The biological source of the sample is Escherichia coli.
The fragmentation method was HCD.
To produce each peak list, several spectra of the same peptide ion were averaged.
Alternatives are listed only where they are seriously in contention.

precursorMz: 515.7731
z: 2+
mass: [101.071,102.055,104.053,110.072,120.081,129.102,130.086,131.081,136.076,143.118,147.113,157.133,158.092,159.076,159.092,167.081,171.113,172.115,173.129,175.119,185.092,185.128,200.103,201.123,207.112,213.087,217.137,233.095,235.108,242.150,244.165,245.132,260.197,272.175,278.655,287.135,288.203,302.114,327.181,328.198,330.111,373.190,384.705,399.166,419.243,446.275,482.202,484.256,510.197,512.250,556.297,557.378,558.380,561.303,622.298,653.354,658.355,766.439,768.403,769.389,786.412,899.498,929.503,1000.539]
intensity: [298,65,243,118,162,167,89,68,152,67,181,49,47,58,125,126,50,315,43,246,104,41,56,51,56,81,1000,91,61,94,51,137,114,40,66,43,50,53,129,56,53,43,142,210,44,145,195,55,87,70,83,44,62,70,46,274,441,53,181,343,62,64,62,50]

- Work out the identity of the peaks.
  147.11 -> y(1) +K; 260.20 -> y(2) +L; 446.28 -> y(3) +W; 561.30 -> y(4) +D; 658.36 -> y(5) +P; 786.41 -> y(6) +Q; 899.50 -> y(7) +I; 245.13 -> b(2) +MI; 373.19 -> b(3) +Q; 129.10 -> y(1)-H2O; 130.09 -> y(1)-NH3; 768.40 -> y(6)-H2O; 769.39 -> y(6)-NH3; 384.71 -> y(6)-H2O++; 217.14 -> a(2); 185.09 -> int PD-CO; 213.09 -> int PD; 242.15 -> int IQ; 302.11 -> int DW; 399.17 -> int PDW; 512.25 -> int PDWL; 101.07 -> imm Q; 104.05 -> imm M; 159.09 -> imm W

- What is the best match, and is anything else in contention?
  MIQPDWLK (99%)